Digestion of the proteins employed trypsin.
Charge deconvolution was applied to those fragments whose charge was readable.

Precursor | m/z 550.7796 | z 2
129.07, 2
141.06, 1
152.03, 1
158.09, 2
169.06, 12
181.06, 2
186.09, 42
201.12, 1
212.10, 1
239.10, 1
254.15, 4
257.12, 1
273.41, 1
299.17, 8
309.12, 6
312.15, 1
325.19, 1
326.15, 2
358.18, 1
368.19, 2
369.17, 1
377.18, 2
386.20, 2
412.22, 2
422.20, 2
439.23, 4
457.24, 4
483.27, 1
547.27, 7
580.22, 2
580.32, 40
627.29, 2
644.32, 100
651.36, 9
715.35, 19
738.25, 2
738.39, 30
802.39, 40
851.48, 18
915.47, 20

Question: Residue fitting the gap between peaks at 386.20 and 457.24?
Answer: The difference is 71.04, which corresponds to alanine (A), residue mass 71.04.

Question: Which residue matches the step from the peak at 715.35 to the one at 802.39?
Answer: The spacing comes out at 87.04. That corresponds to serine (S), residue mass 87.03.

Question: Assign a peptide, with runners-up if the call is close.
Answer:
#1 GQLSAPPQM(+15.99)R (high)

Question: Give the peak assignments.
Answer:
ion	m/z
y5	644.32
b2	186.09
y7	802.39
y5-CH4SO	580.32
y7-CH4SO	738.39
y8	915.47
y6	715.35
y8-CH4SO	851.48
b2-NH3	169.06
y6-CH4SO	651.36
b3	299.17
y4	547.27
b5	457.24
b5-H2O	439.23
y5-NH3	627.29
b4-H2O	368.19
b4	386.20
a2	158.09
internal LS	201.12
y4-CH4SO	483.27
b4-NH3	369.17
y6++	358.18